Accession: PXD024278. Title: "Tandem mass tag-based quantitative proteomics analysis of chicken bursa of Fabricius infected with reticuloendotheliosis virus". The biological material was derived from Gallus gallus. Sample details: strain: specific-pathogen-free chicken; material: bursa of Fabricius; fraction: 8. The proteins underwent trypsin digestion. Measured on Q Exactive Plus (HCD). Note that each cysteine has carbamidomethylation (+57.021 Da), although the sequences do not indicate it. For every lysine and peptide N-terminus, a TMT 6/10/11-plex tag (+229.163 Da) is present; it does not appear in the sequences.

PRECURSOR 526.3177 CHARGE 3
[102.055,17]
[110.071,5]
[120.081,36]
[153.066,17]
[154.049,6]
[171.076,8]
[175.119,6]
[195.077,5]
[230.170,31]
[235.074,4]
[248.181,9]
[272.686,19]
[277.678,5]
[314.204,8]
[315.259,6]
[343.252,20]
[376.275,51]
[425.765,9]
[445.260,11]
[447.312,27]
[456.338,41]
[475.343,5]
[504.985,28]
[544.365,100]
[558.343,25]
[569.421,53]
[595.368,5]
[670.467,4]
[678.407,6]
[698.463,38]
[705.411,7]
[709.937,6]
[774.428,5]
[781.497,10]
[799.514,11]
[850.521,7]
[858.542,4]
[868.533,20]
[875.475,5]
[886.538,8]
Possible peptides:
* LLLETSM(+15.99)PAK, probability 0.99
PTMs: oxidation on M7
Elemental formula: C65[13C]8H127N13[15N]2O20S
Monoisotopic mass: 1575.9312 Da
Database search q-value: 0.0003
Neutral mass: 1575.931 Da
Peak assignments:
376.275 → y1
447.312 → y2
544.365 → y3
272.686 → y3^2
343.252 → b1
456.338 → b2
569.421 → b3
698.463 → b4
799.514 → b5
886.538 → b6
781.497 → b5-H2O
868.533 → b6-H2O
315.259 → a1
670.467 → a4
504.985 → precursor-CH4SO^3
235.074 → internal-SM(+15.99)
102.055 → imm. E
230.170 → tag ion